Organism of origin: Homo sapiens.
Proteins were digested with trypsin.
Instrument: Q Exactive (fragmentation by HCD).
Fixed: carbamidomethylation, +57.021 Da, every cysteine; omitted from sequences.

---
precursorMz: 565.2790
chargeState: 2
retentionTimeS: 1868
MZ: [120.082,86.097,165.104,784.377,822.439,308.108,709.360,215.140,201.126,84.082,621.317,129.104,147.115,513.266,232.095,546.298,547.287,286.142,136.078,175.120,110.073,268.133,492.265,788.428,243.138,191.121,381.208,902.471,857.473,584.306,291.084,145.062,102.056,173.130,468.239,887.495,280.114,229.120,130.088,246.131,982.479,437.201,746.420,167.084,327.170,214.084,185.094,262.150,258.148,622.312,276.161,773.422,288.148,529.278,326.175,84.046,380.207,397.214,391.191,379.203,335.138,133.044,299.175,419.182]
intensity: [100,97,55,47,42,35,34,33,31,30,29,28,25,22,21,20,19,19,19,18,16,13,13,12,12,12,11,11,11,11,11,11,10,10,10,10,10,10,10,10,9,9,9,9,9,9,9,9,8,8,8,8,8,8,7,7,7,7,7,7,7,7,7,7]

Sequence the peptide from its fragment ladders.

A neutral mass of 1128.543 Da follows from the precursor at m/z 565.2790 with charge 2+.

The y series is read from the C-terminus and starts from water plus a proton (19.018):
y1 147.115: +128.097 = K
y2 276.161: +129.046 = E
y 546.298: +270.137 = a gap, perhaps N + R
y 709.360: +163.062 = Y
y 822.439: +113.079 = L/I
y 982.479: +160.040 = C(+57.02)
Whole peptide (MH+) minus the last y ion: 147.07 = F

Partial sequence: FCLY<270.137>EK. Leu and Ile weigh the same, so both are written L.

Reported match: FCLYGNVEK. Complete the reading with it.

270.137 Da is GNV, whose residues add up to 270.133.
Calculated mass 1128.527 Da; observed 1128.543 Da.

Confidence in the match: 0.99
Marked peaks: imm. F (120.082), imm. L/I (86.097), y7 (822.439), b2 (308.108), y6 (709.360), imm. K-NH3 (84.082), y1-H2O (129.104), y1 (147.115), y5 (546.298), imm. Y (136.078), imm. E (102.056), a2 (280.114), y1-NH3 (130.088), y8 (982.479), y2-H2O (258.148), y2 (276.161), y5-NH3 (529.278), imm. E-H2O (84.046), internal YGN (335.138), imm. C(cam) (133.044)